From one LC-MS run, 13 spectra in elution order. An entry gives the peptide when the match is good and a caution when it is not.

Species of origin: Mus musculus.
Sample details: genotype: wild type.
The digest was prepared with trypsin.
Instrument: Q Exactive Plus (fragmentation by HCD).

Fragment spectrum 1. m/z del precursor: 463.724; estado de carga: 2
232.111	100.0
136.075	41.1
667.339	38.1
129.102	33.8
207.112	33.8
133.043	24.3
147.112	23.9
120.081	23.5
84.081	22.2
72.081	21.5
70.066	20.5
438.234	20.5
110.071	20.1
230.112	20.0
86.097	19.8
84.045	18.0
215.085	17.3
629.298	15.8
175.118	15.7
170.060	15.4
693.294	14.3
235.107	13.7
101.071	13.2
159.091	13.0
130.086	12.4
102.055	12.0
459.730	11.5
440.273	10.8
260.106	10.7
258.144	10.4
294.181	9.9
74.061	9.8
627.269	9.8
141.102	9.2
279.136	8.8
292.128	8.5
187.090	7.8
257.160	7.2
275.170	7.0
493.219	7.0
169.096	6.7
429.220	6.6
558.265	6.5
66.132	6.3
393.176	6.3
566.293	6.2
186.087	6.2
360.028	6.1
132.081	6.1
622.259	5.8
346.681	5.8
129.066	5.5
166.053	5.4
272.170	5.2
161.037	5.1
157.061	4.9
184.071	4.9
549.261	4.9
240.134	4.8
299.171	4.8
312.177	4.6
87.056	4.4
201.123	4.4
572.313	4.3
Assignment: C[Carbamidomethyl]VTQYQK (prob. 0.99)
Share of listed intensity explained: 49%
Peak annotations:
- 232.111: a2
- 136.075: imm(Y)
- 667.339: y5
- 129.102: y1-18
- 133.043: a1
- 147.112: y1
- 84.081: imm(K-17)
- 72.081: imm(V)
- 438.234: y3
- 84.045: imm(Q-17)
- 101.071: imm(Q)
- 130.086: y1-17
- 260.106: b2
- 258.144: y2-17
- 74.061: imm(T)
- 257.160: y2-18
- 275.170: y2
- 393.176: internal TQY
- 566.293: y4
- 549.261: y4-17

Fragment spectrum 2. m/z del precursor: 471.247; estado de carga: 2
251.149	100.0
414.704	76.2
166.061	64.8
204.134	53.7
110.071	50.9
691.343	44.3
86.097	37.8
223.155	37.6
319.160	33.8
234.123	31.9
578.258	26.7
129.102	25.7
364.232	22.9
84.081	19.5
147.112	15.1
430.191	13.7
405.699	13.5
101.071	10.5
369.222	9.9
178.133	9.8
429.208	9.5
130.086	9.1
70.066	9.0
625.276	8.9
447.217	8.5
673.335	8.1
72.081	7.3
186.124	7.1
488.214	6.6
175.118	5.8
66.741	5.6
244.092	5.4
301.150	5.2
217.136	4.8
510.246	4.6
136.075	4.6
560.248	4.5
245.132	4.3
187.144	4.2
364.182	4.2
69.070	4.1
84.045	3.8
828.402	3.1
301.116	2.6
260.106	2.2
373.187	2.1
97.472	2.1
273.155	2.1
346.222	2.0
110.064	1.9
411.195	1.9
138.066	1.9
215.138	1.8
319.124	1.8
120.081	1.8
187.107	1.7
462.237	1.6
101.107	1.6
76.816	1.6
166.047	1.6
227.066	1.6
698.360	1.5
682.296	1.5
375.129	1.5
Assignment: IHLMQN[Deamidated]GK (prob. 0.99)
Share of listed intensity explained: 75%
Peak annotations:
- 251.149: b2
- 414.704: y7(2+)
- 204.134: y2
- 110.071: imm(H)
- 691.343: y6
- 86.097: imm(L/I)
- 223.155: a2
- 319.160: y3
- 578.258: y5
- 129.102: y1-18
- 364.232: b3
- 84.081: imm(K-17)
- 147.112: y1
- 430.191: y4-17
- 101.071: imm(Q)
- 429.208: y4-18
- 130.086: y1-17
- 447.217: y4
- 186.124: y2-18
- 488.214: internal LMQN[Deamidated]
- 244.092: internal QN[Deamidated]
- 301.150: y3-18
- 217.136: internal LM-28
- 510.246: internal HLMQ
- 245.132: internal LM
- 84.045: imm(Q-17)
- 828.402: y7
- 301.116: internal QN[Deamidated]G
- 260.106: internal MQ
- 373.187: internal LMQ
- 346.222: b3-18
- 187.107: y2-17
- 462.237: parent-18(2+)
- 101.107: imm(K)
- 375.129: internal MQN[Deamidated]

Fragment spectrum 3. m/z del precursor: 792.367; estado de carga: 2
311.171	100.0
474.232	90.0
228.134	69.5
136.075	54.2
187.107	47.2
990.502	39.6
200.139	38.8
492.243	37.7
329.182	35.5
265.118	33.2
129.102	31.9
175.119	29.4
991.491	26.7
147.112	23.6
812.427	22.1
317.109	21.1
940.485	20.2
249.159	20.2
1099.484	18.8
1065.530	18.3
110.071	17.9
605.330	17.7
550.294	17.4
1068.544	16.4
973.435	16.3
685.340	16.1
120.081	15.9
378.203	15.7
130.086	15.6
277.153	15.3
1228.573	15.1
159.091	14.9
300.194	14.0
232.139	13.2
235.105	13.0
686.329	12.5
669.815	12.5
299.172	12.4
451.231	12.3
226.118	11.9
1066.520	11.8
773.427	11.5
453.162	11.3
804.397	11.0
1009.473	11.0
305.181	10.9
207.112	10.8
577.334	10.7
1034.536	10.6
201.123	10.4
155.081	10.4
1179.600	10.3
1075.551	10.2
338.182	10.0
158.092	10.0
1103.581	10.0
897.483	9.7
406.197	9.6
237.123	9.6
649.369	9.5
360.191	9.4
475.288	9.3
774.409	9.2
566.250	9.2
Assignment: SNDYIGGC[Carbamidomethyl]QLGISAK with an M+1 precursor (prob. 0.25); else SN[Deamidated]DYIGGC[Carbamidomethyl]QLGISAK (prob. 0.15)
Peak annotations, taking the likeliest candidate:
- 136.075: imm(Y)
- 990.502: y10
- 200.139: y2-18
- 129.102: y1-18
- 147.112: y1
- 317.109: b3
- 130.086: y1-17
- 305.181: y3
- 201.123: y2-17
- 1103.581: y11
- 475.288: y5

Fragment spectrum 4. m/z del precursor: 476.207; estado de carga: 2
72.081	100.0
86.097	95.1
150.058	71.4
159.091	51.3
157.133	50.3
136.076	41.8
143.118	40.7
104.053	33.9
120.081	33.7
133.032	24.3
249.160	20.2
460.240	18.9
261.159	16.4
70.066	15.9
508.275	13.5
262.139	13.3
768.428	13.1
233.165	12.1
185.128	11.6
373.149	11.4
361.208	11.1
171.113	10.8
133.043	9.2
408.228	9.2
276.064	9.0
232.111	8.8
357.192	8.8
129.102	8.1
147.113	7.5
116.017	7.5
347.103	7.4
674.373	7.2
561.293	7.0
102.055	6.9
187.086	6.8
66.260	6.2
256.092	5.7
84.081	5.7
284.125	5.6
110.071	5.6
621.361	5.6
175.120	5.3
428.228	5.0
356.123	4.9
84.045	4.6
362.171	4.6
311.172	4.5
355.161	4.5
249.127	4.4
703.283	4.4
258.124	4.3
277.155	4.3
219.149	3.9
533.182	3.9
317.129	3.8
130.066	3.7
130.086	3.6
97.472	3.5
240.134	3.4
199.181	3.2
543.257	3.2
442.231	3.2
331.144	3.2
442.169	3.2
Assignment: GLWADC[Carbamidomethyl]VM (prob. 0.70)
Peak annotations:
- 72.081: imm(V)
- 86.097: imm(L/I)
- 150.058: y1
- 159.091: imm(W)
- 143.118: a2
- 104.053: imm(M)
- 373.149: internal WAD
- 171.113: b2
- 133.043: imm(C(cam))
- 276.064: internal DC[Carbamidomethyl]
- 357.192: b3
- 347.103: internal ADC[Carbamidomethyl]
- 428.228: b4
- 249.127: y2
- 703.283: b6
- 258.124: internal WA
- 533.182: internal WADC[Carbamidomethyl]
- 543.257: b5

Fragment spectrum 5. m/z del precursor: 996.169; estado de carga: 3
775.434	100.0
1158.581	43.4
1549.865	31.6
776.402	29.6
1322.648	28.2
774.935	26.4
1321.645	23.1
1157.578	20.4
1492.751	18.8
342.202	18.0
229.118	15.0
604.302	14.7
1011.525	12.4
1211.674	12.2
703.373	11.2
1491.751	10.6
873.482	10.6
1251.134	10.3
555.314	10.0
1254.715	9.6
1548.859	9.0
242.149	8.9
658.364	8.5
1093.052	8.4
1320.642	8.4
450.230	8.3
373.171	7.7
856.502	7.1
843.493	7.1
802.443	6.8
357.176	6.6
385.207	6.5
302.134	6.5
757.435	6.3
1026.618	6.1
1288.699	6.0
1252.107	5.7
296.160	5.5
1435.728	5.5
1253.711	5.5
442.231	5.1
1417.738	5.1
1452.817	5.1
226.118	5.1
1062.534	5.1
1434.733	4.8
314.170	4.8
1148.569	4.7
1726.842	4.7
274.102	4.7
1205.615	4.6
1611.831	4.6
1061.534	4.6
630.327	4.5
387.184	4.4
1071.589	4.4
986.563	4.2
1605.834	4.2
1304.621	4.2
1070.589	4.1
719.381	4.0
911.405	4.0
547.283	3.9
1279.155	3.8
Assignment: VSDAISTQYPVVDH[Carbamidomethyl]EFDAVVVGAGGAGLR (prob. 0.85)
Share of listed intensity explained: 18%
Peak annotations:
- 1321.645: b26(2+)
- 1011.525: y20(2+)
- 1251.134: y24(2+)
- 658.364: y8
- 1093.052: y21(2+)
- 373.171: b4
- 856.502: y10
- 302.134: b3
- 757.435: y9
- 1026.618: y12
- 1288.699: y14
- 1435.728: y28-17(2+)
- 1417.738: y15
- 1148.569: y22-17(2+)
- 1726.842: y17
- 1611.831: y16

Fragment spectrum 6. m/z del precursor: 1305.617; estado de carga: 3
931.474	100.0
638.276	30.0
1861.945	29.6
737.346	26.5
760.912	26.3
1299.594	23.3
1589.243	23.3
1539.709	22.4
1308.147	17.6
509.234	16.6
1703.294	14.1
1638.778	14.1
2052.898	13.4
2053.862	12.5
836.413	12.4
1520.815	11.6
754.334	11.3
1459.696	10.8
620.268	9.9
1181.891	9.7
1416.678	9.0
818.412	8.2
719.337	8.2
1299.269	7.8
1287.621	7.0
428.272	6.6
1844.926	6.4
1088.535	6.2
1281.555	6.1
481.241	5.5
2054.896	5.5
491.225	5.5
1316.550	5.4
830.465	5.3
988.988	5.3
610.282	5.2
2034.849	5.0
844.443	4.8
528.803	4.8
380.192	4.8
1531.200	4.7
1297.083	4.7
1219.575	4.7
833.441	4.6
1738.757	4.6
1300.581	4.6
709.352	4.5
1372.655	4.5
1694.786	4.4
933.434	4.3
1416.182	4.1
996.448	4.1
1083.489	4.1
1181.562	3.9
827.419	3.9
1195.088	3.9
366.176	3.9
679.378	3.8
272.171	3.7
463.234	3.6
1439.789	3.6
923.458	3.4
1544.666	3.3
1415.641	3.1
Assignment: EEIHEVVC[Carbamidomethyl]SSEPENVQADPEN[Deamidated]YTSLLVTWERPR with an M+1 precursor (prob. 0.90)
Share of listed intensity explained: 83%
Peak annotations:
- 931.474: y15(2+)
- 638.276: b5
- 1861.945: y15
- 737.346: b6
- 760.912: y12(2+)
- 1299.594: parent-17(3+)
- 1589.243: y27(2+)
- 1539.709: y26(2+)
- 1308.147: y22(2+)
- 509.234: b4
- 1703.294: y29(2+)
- 1638.778: y28(2+)
- 2052.898: b18
- 836.413: b7
- 1520.815: y12
- 1459.696: y25(2+)
- 620.268: b5-18
- 1416.678: y24(2+)+i
- 719.337: b6-18
- 1299.269: parent-18(3+)
- 428.272: y3
- 1844.926: y15-17
- 1088.535: y18(2+)
- 1281.555: b11-18
- 481.241: a4
- 491.225: b4-18
- 988.988: y16(2+)
- 610.282: a5
- 2034.849: b18-18
- 844.443: y6
- 528.803: y8(2+)
- 380.192: internal EIH
- 1531.200: y26-17(2+)
- 1738.757: b15
- 709.352: a6
- 1372.655: y23(2+)
- 1694.786: y29-17(2+)
- 1416.182: y24(2+)
- 996.448: b8
- 827.419: y6-17
- 1195.088: y20(2+)
- 366.176: internal HEV
- 679.378: y11(2+)
- 272.171: y2

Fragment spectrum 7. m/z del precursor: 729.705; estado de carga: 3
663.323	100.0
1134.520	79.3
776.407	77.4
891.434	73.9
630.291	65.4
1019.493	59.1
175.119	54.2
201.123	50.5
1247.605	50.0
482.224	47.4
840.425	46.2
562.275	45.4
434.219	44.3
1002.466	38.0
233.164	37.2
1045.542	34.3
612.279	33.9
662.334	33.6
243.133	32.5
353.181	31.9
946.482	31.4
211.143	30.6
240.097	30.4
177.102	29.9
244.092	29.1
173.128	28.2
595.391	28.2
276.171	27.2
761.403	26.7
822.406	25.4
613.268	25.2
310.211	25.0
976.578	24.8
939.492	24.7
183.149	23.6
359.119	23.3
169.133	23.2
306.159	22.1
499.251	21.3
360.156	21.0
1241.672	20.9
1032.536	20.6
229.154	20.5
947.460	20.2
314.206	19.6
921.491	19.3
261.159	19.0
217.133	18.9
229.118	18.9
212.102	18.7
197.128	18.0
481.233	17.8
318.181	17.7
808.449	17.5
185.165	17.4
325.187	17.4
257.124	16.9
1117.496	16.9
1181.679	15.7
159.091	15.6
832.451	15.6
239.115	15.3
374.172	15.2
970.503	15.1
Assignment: QQLEMPLVLDQDLTQQMR with an M+1 precursor (prob. 0.99)
Share of listed intensity explained: 65%
Peak annotations:
- 663.323: y5
- 1134.520: y9
- 776.407: y6
- 891.434: y7
- 630.291: b5
- 1019.493: y8
- 175.119: y1
- 201.123: internal LD-28
- 1247.605: y10
- 482.224: b4-17
- 840.425: b7
- 562.275: y4
- 434.219: y3
- 1002.466: y8-17
- 612.279: b5-18
- 243.133: internal LE
- 353.181: b3-17
- 211.143: internal PL
- 240.097: b2-17
- 244.092: internal DQ
- 613.268: b5-17
- 310.211: internal PLV
- 939.492: b8
- 183.149: internal PL-28
- 359.119: internal DQD
- 306.159: y2
- 499.251: b4
- 921.491: b8-18
- 229.118: internal LD
- 257.124: b2
- 1117.496: y9-17
- 239.115: b2-18
- 374.172: internal LEM

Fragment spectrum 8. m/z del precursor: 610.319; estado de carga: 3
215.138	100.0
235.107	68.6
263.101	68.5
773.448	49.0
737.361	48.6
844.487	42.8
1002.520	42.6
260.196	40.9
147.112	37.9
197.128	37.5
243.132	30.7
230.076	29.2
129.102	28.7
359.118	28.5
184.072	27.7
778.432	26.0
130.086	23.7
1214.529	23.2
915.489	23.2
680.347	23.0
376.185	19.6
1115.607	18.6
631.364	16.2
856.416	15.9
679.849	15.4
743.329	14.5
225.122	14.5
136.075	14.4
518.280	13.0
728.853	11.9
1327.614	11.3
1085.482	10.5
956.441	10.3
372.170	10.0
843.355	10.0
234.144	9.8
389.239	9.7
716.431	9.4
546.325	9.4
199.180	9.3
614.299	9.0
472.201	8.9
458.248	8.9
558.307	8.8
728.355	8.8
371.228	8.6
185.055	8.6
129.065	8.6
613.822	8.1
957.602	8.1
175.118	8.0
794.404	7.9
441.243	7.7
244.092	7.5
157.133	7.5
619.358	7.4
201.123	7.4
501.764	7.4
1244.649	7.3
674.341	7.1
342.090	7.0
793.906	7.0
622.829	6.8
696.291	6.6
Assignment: ELIN[Deamidated]NELSHFLEEIK (prob. 0.80); else ELINN[Deamidated]ELSHFLEEIK (prob. 0.20)
Too few site-determining ions to place the modification firmly.
Peak annotations, taking the likeliest candidate:
- 215.138: a2
- 737.361: y12(2+)
- 1002.520: y8
- 260.196: y2
- 147.112: y1
- 243.132: b2
- 230.076: internal N[Deamidated]N
- 129.102: y1-18
- 359.118: internal N[Deamidated]NE
- 778.432: y6
- 130.086: y1-17
- 915.489: y7
- 680.347: y11(2+)+i
- 1115.607: y9
- 631.364: y5
- 679.849: y11(2+)
- 225.122: b2-18
- 518.280: y4
- 728.853: y12-17(2+)
- 389.239: y3
- 472.201: internal IN[Deamidated]NE
- 458.248: y7(2+)
- 558.307: y9(2+)
- 728.355: y12-18(2+)
- 371.228: y3-18
- 613.822: y10-18(2+)
- 794.404: y13(2+)+i
- 244.092: internal NE
- 201.123: internal LS
- 501.764: y8(2+)
- 1244.649: y10
- 793.906: y13(2+)
- 622.829: y10(2+)

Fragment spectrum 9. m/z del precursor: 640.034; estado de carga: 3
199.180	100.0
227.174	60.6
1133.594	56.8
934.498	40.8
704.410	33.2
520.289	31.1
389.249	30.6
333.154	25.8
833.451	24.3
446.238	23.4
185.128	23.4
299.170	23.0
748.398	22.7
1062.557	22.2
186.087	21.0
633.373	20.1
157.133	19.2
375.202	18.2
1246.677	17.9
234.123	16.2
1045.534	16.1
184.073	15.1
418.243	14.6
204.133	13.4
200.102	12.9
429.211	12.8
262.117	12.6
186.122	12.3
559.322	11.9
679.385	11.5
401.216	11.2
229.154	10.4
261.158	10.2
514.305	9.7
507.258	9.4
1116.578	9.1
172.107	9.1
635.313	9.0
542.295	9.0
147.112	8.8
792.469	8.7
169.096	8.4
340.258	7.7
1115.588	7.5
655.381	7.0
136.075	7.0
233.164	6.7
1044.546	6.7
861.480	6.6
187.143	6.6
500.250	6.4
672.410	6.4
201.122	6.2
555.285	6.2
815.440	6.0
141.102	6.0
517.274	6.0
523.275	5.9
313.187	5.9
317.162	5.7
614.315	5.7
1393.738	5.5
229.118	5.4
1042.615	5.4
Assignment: ILLANFLAQTEALMK[Carbamidomethyl]GK (prob. 0.70); else ILLANFLAQTEALMKGK[Carbamidomethyl] (prob. 0.05)
Too few site-determining ions to place the modification firmly.
Peak annotations, taking the likeliest candidate:
- 199.180: a2
- 227.174: b2
- 1133.594: y10
- 934.498: y8
- 704.410: y6
- 520.289: y4
- 389.249: y3
- 333.154: internal ANF
- 833.451: y7
- 446.238: internal LANF
- 185.128: internal LA
- 299.170: internal LAN
- 1062.557: y9
- 186.087: internal AN
- 633.373: y5
- 157.133: internal LA-28
- 375.202: internal NFL
- 1246.677: y11
- 234.123: internal NF-28
- 1045.534: y9-17
- 204.133: y2
- 200.102: internal AQ
- 262.117: internal NF
- 186.122: y2-18
- 261.158: internal FL
- 172.107: internal AQ-28
- 147.112: y1
- 340.258: b3
- 1115.588: y10-18
- 655.381: b6-17
- 233.164: internal FL-28
- 1044.546: y9-18
- 672.410: b6
- 815.440: y7-18
- 313.187: internal LAQ
- 317.162: internal MK[Carbamidomethyl]
- 1393.738: y12

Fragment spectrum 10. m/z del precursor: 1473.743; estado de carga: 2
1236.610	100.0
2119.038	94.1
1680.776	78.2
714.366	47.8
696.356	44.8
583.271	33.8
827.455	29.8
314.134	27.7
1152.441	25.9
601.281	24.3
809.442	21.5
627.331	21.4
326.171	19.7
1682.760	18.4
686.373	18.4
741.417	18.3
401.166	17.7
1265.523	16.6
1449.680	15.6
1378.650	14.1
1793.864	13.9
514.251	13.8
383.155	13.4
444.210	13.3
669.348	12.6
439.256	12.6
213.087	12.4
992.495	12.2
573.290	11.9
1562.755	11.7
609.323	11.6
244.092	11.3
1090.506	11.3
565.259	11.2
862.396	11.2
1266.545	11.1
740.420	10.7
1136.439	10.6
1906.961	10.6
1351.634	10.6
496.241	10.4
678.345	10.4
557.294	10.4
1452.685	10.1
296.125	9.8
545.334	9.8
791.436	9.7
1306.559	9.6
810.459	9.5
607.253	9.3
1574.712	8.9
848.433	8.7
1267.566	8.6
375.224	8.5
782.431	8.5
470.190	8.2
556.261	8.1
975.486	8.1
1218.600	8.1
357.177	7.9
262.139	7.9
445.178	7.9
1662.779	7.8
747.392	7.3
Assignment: SPDTSLLLPDLLPMTDPFGSTSDAVIDK with an M+1 precursor (prob. 0.98)
Share of listed intensity explained: 69%
Peak annotations:
- 1236.610: y12
- 2119.038: y20
- 1680.776: y16
- 714.366: b7
- 696.356: b7-18
- 583.271: b6-18
- 827.455: b8
- 314.134: internal PDT
- 601.281: b6
- 809.442: b8-18
- 627.331: internal PDTSLL
- 326.171: internal LPD
- 686.373: a7
- 401.166: b4
- 1793.864: y17
- 514.251: internal PDTSL
- 383.155: b4-18
- 439.256: internal LLPD
- 213.087: internal PD
- 992.495: y10
- 573.290: a6
- 1906.961: y18
- 1351.634: y13
- 1452.685: y14
- 296.125: internal PDT-18
- 545.334: y5
- 848.433: y8
- 375.224: y3
- 470.190: b5-18
- 1218.600: y12-18
- 262.139: y2
- 445.178: internal PMTD
- 1662.779: y16-18
- 747.392: y7

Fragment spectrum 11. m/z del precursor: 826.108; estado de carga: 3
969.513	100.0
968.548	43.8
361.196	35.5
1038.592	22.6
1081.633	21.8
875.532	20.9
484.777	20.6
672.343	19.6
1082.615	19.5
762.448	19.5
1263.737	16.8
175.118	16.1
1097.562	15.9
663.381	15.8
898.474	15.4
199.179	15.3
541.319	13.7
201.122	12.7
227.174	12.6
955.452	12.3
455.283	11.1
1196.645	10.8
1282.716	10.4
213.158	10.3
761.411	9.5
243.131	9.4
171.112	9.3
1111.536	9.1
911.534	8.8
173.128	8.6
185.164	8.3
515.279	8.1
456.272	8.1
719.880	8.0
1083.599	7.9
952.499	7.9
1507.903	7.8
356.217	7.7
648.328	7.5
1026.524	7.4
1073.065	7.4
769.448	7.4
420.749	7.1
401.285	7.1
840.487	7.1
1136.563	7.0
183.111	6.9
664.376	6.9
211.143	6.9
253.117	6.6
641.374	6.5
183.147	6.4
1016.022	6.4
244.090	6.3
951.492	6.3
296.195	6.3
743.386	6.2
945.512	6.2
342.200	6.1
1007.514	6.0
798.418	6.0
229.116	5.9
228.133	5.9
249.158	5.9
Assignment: LIEVLDDPAEDNLYLVFDLLR with an M+1 precursor (prob. 0.98)
Share of listed intensity explained: 19%
Peak annotations:
- 1038.592: y8
- 875.532: y7
- 762.448: y6
- 175.118: y1
- 663.381: y5
- 199.179: a2
- 227.174: b2
- 455.283: b4
- 356.217: b3
- 401.285: y3
- 798.418: b7

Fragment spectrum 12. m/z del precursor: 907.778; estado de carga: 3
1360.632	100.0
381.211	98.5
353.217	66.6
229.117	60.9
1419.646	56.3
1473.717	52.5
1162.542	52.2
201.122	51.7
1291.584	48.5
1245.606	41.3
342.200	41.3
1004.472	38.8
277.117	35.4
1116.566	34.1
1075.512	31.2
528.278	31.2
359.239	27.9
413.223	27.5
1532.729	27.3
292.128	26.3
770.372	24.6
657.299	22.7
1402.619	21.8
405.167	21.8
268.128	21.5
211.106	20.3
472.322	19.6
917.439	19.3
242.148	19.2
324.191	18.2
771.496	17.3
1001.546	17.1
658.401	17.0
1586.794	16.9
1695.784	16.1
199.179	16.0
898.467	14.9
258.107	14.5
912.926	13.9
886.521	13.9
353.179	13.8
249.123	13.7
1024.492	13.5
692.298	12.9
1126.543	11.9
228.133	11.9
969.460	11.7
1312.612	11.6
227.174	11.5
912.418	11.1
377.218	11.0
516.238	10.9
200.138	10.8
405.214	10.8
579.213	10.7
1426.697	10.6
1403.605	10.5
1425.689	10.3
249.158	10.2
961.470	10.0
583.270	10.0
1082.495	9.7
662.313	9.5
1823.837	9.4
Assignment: IN[Ammonia-loss]GIFEQLGAYIQESASFLEDTHR (prob. 0.65)
Peak annotations:
- 381.211: b4
- 353.217: a4
- 1419.646: y12
- 1162.542: y10
- 1291.584: y11
- 1004.472: y8
- 1075.512: y9
- 528.278: b5
- 413.223: y3
- 1532.729: y13
- 292.128: internal GAY
- 770.372: y6
- 657.299: y5
- 1402.619: y12-17
- 268.128: b3
- 211.106: b2
- 917.439: y7
- 242.148: internal LGA
- 1695.784: y14
- 898.467: b8
- 912.926: y16(2+)+i
- 1024.492: y18-17(2+)
- 912.418: y16(2+)
- 1823.837: y16

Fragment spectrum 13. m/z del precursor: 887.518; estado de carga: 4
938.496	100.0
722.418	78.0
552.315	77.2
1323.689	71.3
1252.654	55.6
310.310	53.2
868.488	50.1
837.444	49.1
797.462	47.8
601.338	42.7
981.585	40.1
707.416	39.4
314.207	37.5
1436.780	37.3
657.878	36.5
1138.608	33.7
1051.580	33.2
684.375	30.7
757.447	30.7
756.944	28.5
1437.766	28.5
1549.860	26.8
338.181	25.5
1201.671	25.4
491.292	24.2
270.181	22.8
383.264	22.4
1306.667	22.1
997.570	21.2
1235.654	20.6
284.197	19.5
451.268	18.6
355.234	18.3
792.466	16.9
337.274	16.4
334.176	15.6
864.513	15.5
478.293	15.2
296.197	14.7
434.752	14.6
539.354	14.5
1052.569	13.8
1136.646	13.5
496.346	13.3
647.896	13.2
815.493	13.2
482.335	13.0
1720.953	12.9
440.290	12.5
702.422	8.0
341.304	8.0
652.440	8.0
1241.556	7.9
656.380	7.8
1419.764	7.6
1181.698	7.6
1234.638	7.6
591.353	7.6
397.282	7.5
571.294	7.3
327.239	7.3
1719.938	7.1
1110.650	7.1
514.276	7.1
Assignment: SIIPVVM[Oxidation]AGIIAIYGLVVAVLIANSLTDGITLYR with an M+2 precursor (prob. 0.99)
Share of listed intensity explained: 52%
Peak annotations:
- 938.496: y8
- 722.418: y6
- 552.315: y4
- 1323.689: y12
- 1252.654: y11
- 837.444: y7
- 314.207: b3
- 1436.780: y13
- 1138.608: y10
- 1051.580: y9
- 1549.860: y14
- 338.181: y2
- 270.181: internal GLV
- 383.264: internal LVVA
- 1306.667: y12-17
- 997.570: b10
- 284.197: internal GII
- 451.268: y3
- 355.234: internal AGII
- 334.176: internal IYG
- 296.197: b3-18
- 1419.764: y13-17
- 1181.698: b12
- 1234.638: y11-18
- 397.282: internal AVLI
- 571.294: internal PVVM[Oxidation]AG
- 1110.650: b11